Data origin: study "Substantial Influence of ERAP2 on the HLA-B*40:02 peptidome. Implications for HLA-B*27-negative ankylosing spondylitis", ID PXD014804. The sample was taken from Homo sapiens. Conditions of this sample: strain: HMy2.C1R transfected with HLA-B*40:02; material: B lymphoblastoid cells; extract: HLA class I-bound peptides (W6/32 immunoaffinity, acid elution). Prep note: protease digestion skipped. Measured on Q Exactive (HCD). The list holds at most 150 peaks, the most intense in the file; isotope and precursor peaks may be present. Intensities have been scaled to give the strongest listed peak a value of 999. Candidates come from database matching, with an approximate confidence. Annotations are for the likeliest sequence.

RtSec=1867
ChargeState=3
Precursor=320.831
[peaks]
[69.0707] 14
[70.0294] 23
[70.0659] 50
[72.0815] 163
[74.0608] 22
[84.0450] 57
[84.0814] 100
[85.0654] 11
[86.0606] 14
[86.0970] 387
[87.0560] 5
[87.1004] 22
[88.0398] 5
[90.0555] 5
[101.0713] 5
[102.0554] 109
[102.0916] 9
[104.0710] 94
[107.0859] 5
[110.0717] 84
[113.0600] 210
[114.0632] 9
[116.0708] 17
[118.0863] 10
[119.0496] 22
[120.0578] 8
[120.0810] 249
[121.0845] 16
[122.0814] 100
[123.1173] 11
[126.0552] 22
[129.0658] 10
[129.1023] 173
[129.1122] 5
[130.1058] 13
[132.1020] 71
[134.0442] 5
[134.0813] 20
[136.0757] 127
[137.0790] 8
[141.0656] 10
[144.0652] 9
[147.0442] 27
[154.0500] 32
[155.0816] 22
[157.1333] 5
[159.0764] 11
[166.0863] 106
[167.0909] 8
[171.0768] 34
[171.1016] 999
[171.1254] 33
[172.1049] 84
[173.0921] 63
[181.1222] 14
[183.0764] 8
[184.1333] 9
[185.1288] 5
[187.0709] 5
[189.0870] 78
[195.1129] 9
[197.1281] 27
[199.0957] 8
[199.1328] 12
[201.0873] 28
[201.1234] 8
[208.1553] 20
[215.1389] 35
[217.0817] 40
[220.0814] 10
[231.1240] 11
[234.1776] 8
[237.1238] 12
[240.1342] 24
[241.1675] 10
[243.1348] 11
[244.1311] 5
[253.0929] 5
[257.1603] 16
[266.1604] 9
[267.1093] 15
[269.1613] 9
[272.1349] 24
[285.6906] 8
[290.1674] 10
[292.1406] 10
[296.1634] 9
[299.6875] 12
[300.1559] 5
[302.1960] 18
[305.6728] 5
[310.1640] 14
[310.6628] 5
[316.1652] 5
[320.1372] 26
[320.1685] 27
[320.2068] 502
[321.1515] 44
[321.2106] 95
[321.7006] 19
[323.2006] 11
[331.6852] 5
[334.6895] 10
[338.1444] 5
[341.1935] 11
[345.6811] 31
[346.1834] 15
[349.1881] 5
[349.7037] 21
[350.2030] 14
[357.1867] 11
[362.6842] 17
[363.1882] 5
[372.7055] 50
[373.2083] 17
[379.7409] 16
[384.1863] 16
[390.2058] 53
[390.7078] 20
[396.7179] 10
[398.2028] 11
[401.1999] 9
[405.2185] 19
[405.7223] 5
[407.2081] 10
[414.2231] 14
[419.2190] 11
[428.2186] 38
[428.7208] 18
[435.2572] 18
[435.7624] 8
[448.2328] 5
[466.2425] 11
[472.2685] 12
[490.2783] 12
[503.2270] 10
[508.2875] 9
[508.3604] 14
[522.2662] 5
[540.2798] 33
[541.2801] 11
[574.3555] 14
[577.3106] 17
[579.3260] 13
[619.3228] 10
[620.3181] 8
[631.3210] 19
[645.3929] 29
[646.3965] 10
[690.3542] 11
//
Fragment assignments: 166.0863 is y1, 237.1238 is y2, 503.2270 is y4, 631.3210 is y5, 316.1652 is y5++, 372.7055 is y6++, 217.0817 is b2, 362.6842 is b6++, 398.2028 is b7++, 428.2186 is y7-H2O++, 577.3106 is b5-H2O, 189.0870 is a2, 320.1372 is internal-HEA-H2O, 338.1444 is internal-HEA, 466.2425 is internal-KHEA, 508.2875 is internal-EIKH, 84.0450 is imm E-H2O, 84.0814 is imm K-NH3, 86.0970 is imm L/I, 102.0554 is imm E, 110.0717 is imm H, 120.0810 is imm F, 87.1004 is imm L/I M+1, 121.0845 is imm F M+1, 167.0909 is y1 M+1, 363.1882 is b6++ M+1, 373.2083 is y6++ M+1, 428.7208 is y7-H2O++ M+1
Peptide: SEIKHEAF (95%)
Mods: none
Bond coverage: 5 of 7
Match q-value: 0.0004
Taxon: Homo sapiens
Neutral mass: 959.471 Da